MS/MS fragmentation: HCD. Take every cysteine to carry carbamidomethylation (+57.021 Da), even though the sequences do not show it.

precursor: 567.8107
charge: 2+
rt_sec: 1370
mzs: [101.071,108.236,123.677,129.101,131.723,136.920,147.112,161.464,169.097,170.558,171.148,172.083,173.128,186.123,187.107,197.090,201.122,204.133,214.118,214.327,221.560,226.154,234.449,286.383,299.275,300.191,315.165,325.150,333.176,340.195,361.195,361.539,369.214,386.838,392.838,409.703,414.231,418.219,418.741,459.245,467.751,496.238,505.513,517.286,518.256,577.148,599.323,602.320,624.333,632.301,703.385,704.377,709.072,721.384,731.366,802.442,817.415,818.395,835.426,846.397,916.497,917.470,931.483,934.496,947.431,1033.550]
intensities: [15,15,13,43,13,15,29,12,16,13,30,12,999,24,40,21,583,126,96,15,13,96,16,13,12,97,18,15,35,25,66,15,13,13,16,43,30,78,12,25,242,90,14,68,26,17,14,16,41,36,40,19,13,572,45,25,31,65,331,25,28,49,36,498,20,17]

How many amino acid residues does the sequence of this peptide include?
10 residues long.

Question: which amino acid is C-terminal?
That is lysine (K).

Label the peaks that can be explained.
147.112 y1 +K, 204.133 y2 +G, 333.176 y3 +E, 496.238 y4 +Y, 624.333 y5 +K, 721.384 y6 +P, 361.195 y6^2, 835.426 y7 +N, 418.219 y7^2, 934.496 y8 +V, 467.751 y8^2, 517.286 y9^2 +V, 201.122 b2 +TV, 300.191 b3 +V, 414.231 b4 +N, 802.442 b7 +PKY, 931.483 b8 +E, 129.101 y1-H2O, 186.123 y2-H2O, 187.107 y2-NH3, 315.165 y3-H2O, 817.415 y7-H2O, 818.395 y7-NH3, 409.703 y7-NH3^2, 917.470 y8-NH3, 173.128 a2, 214.118 int. VN, 226.154 int. PK, 340.195 int. NPK, 518.256 int. PKYE

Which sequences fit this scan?
TVVNPKYEGK, 0.99